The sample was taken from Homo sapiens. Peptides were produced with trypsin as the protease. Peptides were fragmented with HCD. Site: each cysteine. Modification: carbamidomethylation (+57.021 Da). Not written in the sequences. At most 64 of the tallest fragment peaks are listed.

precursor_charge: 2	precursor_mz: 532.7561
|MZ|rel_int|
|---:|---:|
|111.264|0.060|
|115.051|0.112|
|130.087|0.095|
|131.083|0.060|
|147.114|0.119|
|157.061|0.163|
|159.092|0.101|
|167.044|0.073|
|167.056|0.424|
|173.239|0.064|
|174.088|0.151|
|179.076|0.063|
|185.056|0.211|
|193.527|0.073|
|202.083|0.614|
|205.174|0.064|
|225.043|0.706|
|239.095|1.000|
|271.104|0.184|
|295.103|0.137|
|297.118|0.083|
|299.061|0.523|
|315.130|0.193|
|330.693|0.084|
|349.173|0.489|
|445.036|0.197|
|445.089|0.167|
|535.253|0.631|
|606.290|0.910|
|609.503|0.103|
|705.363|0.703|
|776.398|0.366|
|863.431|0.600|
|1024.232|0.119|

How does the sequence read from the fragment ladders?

The precursor ion at m/z 532.7561 carries charge 2+, so its neutral mass is 1063.498 Da.

The y series is read from the C-terminus and starts from water plus a proton (19.018):
y1 147.114: +128.096 = K
y3 349.173: +202.059 = maybe A + M, or D + S; order not shown
y4 535.253: +186.080 = W
y5 606.290: +71.037 = A
y6 705.363: +99.073 = V
y7 776.398: +71.035 = A
y8 863.431: +87.033 = S
From the final y ion to the whole peptide (MH+): 201.07 = maybe N + S; order not shown

Partial sequence: <201.07>SAVAW<202.059>K.

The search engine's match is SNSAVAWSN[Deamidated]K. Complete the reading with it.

201.07 = SN (calculated 201.075)
202.059 = SN[Deamidated] (calculated 202.059)
Total: 1063.493 Da calculated, 1063.498 Da from the precursor.

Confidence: very high, 99%
Ions assigned: y1 at 147.114 | y3 at 349.173 | y4 at 535.253 | y5 at 606.290 | y6 at 705.363 | y7 at 776.398 | y8 at 863.431 | b2 at 202.083 | y1-NH3 at 130.087 | b2-NH3 at 185.056 | b3-H2O at 271.104 | a2 at 174.088 | W immonium at 159.092